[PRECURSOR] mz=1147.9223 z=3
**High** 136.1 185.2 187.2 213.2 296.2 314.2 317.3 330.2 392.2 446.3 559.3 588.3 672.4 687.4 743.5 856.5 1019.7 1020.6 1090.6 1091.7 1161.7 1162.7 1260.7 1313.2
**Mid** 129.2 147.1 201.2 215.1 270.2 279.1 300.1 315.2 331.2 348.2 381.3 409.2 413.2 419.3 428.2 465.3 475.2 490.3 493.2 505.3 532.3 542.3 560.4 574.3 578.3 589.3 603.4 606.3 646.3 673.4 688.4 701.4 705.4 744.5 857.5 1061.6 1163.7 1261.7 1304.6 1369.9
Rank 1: LVTIDYLGEDTTSKEDADNTVAAYLALLEGLK (prob. 90%)
Calculated mass: 3440.7450 Da; Mass error: +0.0 ppm; Share of listed intensity explained: 61%; Observed mass: 3440.745 Da; Order not shown by the fragments: L1-V2, I4-D5, L7-T20, G30-L31
Fragment matches: y1 = 147.1; y3 = 317.3; y4 = 446.3; y5 = 559.3; y6 = 672.4; y7 = 743.5; y8 = 856.5; y9 = 1019.7; y10 = 1090.6; y11 = 1161.7; y12 = 1260.7; b2 = 213.2; b3 = 314.2; b5 = 542.3; b6 = 705.4; y1-H2O = 129.2; y3-NH3 = 300.1; b3-H2O = 296.2; b4-H2O = 409.2; b6-H2O = 687.4; a2 = 185.2; imm Y = 136.1; y5 isotope = 560.4; y6 isotope = 673.4; y7 isotope = 744.5; y9 isotope = 1020.6; y11 isotope = 1162.7; y12 isotope = 1261.7

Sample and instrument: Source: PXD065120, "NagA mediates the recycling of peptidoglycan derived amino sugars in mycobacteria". Taxon: Mycolicibacterium smegmatis. Conditions of this sample: material: whole cells; medium: Middlebrook 7H9; time: mid-exponential phase (OD600 0.8); genotype: nagA deletion mutant. The digest was prepared with trypsin. The peptides were measured on Orbitrap Fusion. The fragment scans are low resolution (about ±0.5 m/z).